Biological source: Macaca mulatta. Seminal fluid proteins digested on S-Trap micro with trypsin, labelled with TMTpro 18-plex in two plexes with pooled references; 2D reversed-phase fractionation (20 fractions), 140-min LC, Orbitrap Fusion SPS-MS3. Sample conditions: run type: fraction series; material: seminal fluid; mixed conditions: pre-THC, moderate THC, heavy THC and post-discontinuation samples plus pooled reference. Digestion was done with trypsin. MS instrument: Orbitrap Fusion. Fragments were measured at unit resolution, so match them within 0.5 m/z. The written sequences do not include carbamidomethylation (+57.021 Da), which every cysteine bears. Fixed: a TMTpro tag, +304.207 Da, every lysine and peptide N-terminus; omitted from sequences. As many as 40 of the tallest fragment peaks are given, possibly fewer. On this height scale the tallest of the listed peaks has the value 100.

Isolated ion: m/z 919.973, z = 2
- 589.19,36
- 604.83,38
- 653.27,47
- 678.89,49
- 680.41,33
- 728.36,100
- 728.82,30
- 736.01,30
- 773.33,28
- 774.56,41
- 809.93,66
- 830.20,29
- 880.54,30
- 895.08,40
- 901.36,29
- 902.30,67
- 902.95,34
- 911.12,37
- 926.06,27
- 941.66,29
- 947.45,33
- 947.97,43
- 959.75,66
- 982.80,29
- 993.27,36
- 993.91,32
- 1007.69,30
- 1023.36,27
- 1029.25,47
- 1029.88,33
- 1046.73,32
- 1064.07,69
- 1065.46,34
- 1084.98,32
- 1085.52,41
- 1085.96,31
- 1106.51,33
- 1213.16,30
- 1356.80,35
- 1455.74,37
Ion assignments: 1065.46 (y9) | 774.56 (b5) | 1356.80 (b10) | 1455.74 (b11) | 911.12 (precursor-18(2+))
Sequence: VLGAEPQDEIVYDS
Estimated confidence: 60%
Other possibilities: nothing close
Observed mass: 1837.931 Da